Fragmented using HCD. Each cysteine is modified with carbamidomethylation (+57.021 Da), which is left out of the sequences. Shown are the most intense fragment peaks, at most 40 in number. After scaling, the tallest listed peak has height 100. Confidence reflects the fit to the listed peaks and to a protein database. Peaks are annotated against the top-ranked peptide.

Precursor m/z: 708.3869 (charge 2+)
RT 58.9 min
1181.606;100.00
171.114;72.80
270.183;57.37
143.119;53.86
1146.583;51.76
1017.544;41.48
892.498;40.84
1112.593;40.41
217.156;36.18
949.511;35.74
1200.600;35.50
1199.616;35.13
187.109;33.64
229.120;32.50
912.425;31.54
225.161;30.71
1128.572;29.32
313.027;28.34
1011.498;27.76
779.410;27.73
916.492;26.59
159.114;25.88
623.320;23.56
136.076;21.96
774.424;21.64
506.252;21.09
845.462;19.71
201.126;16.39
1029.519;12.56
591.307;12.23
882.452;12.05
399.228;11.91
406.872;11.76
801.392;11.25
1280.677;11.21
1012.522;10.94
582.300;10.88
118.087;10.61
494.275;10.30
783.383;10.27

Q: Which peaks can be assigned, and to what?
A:
y1+	118.087
imm Y	136.076
a2+	143.119
int(SV-CO)	159.114
b2+	171.114
int(SV)	187.109
int(VE-CO)	201.126
y2+	217.156
int(VE)	229.120
b3+	270.183
b4+	399.228
b12-H2O++	591.307
y12++	623.320
y7+	774.424
b8+	779.410
y8+	845.462
b9+	892.498
y9+	916.492
b10+	949.511
y10+	1017.544
b11+	1112.593
y11-H2O+	1128.572
y11+	1146.583
b12-H2O+	1181.606
b12+	1199.616
b13-H2O+	1280.677

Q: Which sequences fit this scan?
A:
1) GLVETAAHLGYSVV (prob. 99%)

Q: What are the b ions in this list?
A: b2, b3, b4, b8, b9, b10, b11 and b12.

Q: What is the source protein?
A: Ribonuclease P protein subunit p30 (RPP30, P78346), residues 20 to 33.

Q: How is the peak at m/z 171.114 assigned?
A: m/z 171.114 is due to b2+, that is, the first 2 residues (GL), charge 1+.